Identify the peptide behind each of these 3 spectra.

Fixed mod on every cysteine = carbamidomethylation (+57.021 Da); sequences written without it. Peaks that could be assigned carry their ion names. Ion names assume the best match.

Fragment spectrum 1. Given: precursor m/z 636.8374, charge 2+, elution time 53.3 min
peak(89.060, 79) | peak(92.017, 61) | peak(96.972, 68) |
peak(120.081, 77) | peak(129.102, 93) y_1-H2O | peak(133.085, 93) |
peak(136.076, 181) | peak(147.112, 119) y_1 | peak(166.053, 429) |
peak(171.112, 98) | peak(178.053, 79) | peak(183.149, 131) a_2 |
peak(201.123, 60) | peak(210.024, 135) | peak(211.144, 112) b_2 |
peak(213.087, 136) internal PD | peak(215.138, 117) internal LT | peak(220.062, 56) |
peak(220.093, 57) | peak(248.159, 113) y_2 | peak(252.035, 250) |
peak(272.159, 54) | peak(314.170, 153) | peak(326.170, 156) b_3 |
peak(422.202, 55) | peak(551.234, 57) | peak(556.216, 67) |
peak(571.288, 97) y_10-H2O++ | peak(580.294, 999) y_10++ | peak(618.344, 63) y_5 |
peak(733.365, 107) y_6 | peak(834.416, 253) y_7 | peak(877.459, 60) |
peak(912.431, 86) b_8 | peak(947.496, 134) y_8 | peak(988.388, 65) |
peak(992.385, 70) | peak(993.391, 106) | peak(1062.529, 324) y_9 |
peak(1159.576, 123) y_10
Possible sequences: {"LPDLTDEQITK": 0.99}

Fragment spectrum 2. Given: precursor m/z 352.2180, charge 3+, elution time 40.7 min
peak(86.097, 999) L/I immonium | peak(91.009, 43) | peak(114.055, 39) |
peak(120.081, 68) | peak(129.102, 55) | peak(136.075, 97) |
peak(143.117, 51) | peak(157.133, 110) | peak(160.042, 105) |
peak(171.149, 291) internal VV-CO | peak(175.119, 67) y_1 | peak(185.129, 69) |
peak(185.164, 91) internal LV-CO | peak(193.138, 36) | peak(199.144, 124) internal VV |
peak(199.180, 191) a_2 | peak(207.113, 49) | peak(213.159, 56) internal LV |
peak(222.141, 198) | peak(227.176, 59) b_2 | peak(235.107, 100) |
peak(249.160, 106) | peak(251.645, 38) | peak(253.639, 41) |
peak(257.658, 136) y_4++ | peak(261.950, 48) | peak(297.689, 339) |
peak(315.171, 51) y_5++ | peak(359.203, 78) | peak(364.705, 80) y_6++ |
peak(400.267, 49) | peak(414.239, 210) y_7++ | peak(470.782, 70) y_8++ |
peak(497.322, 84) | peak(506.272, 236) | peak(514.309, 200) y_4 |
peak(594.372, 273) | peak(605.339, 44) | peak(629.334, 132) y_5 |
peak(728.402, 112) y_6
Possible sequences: {"LLVVDPNKR with an M+1 precursor": 0.99}

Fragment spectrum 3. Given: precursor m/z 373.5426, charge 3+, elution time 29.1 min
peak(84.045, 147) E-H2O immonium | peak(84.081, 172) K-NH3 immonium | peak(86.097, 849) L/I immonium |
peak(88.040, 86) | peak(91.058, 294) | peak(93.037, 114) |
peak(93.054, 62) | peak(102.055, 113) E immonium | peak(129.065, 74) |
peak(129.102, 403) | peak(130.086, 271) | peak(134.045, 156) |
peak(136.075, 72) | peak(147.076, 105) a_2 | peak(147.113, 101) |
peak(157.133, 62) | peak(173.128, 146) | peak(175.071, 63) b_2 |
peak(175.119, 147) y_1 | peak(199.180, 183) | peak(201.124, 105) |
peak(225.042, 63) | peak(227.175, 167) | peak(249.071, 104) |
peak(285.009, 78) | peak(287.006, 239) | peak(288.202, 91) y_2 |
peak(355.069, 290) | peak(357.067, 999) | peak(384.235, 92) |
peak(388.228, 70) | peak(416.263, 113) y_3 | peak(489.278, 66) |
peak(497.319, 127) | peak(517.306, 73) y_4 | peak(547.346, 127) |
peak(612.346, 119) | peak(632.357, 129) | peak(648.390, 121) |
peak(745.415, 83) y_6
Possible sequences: {"SSAKEVTQLR": 0.95}

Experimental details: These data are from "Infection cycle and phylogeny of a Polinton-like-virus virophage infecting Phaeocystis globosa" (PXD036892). The study isolates and characterises a virophage (PgVV-14T) that co-infects the alga Phaeocystis globosa together with the giant virus PgV-14T. Proteomics was done on purified viral particles, a virophage-only lysate, and infected versus control cells at early, middle and late infection (4, 6 and 8 h). Viral lysates: SDS lysis, SDS-PAGE and in-gel trypsin digestion, 60 min gradient. Cells: SDS lysis, bead beating and sonication, S-Trap in-solution trypsin digestion, 120 min gradient. Nano-LC-MS/MS on Q Exactive Plus or HF, positive mode, data-dependent HCD. Protein digestion was performed with trypsin. Fragmentation by HCD.